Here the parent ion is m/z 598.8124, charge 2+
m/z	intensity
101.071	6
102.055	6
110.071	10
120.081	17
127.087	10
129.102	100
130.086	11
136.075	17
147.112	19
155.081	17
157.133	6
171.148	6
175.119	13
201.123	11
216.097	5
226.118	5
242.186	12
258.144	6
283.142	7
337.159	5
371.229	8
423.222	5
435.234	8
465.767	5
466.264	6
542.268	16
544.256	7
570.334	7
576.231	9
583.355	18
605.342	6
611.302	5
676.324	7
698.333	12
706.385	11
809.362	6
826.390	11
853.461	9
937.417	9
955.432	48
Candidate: LKEQSSTFEK
Estimated confidence: confident
Elemental formula: C52H85N13O19 | Monoisotopic mass: 1195.6085 Da | Bonds covered: 7 of 9 | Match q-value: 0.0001 | From protein: Methyl-accepting chemotaxis protein (VC_2286, Q9KPS6) | Location: 213-222 | Taxon: Vibrio cholerae | Observed mass: 1195.610 Da
Peak annotations: 101.07 Q immonium; 102.06 E immonium; 120.08 F immonium; 129.10 y1-H2O; 130.09 y1-NH3; 147.11 y1; 242.19 b2; 258.14 y2-H2O; 371.23 b3; 423.22 y3; 542.27 y9(2+); 611.30 y5; 698.33 y6; 809.36 y7-NH3; 826.39 y7; 937.42 y8-H2O; 955.43 y8

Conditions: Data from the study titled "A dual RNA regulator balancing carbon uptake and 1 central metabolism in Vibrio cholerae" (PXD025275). Species of origin: Vibrio cholerae O1 biovar El Tor str. N16961. Recorded for this sample: material: cell lysate immunoprecipitate; genotype: wild type with empty vector control; treatment: anti-FLAG pull-down; medium: LB; time: mid-log phase. The enzyme used for digestion was trypsin. MS instrument: Q Exactive Plus | fragmentation: HCD.